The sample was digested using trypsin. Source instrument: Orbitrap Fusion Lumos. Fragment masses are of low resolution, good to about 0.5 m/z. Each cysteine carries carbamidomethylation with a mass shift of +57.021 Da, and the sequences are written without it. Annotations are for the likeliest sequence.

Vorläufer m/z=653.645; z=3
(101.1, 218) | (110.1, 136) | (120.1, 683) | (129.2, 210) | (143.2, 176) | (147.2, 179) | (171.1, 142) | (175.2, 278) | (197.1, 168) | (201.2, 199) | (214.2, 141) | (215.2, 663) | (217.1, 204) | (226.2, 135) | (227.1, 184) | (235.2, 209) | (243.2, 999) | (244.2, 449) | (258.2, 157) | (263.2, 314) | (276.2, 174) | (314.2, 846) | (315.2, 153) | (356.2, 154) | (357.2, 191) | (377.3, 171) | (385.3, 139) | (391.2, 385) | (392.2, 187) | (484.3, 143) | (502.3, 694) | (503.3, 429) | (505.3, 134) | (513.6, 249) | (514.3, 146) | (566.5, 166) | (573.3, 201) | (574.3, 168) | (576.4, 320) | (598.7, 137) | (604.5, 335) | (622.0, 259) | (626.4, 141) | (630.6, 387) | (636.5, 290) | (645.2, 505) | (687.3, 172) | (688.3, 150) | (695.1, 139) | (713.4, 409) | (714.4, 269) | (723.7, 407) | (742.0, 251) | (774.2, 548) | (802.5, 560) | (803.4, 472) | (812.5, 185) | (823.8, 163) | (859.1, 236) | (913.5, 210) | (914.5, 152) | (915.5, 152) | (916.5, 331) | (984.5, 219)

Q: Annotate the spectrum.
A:
* 110.1 = imm H
* 175.2 = y1
* 215.2 = a2
* 243.2 = b2
* 314.2 = b3
* 357.2 = y6++
* 377.3 = y3
* 385.3 = a4
* 505.3 = y4
* 514.3 = b5
* 566.5 = y10++
* 573.3 = y17+++
* 576.4 = y5
* 630.6 = y12++
* 695.1 = y13++
* 713.4 = y6
* 723.7 = y14++
* 774.2 = y15++
* 812.5 = y7
* 859.1 = y17++
* 913.5 = y8
* 914.5 = y8 M+1
* 984.5 = y9

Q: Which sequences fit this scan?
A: IEAVTGEGAM[+15.9949]ATVHAQSDR [very high]

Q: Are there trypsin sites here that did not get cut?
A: Missed cleavages: none.